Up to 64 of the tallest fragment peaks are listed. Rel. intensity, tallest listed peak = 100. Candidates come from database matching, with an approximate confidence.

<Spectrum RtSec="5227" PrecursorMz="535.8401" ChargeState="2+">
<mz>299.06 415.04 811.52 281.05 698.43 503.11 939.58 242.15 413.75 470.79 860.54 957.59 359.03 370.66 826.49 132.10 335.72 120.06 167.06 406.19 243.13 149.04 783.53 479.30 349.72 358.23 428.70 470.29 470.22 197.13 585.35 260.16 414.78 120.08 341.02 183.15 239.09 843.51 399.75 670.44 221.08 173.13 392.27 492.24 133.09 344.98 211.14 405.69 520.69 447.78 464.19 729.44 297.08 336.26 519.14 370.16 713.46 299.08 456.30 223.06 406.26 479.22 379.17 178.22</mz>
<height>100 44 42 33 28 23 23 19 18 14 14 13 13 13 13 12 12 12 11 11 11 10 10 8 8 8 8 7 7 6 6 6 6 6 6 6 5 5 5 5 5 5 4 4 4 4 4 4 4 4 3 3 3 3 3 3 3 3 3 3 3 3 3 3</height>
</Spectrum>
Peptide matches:
  LPFRALLQI (0.99)
PTMs: none
Calculated mass: 1069.6648 Da
Error: +0.8 ppm
Neutral mass: 1069.666 Da
Order taken from the database: R4-A5
Peak annotations: 132.10 (y1+); 260.16 (y2+); 713.46 (y6+); 860.54 (y7+); 957.59 (y8+); 479.30 (y8++); 211.14 (b2+); 585.35 (b5+); 698.43 (b6+); 349.72 (b6++); 811.52 (b7+); 406.26 (b7++); 939.58 (b8+); 470.29 (b8++); 242.15 (y2-H2O+); 243.13 (y2-NH3+); 843.51 (y7-NH3+); 470.79 (y8-NH3++); 183.15 (a2+); 670.44 (a6+); 783.53 (a7+); 120.08 (immonium F)

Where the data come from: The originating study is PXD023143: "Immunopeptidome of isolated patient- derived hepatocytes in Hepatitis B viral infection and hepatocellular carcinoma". The biological material was derived from Homo sapiens. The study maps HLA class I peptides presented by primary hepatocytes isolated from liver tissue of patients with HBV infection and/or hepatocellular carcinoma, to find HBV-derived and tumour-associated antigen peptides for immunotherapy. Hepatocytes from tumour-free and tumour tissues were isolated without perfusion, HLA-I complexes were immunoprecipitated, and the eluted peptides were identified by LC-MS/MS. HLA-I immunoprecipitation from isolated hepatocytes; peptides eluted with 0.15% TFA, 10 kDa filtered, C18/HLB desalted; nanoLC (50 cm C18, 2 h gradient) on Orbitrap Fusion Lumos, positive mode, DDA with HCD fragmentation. No protease step here; the peptides were measured undigested. Instrument: Orbitrap Fusion Lumos; fragmentation: HCD.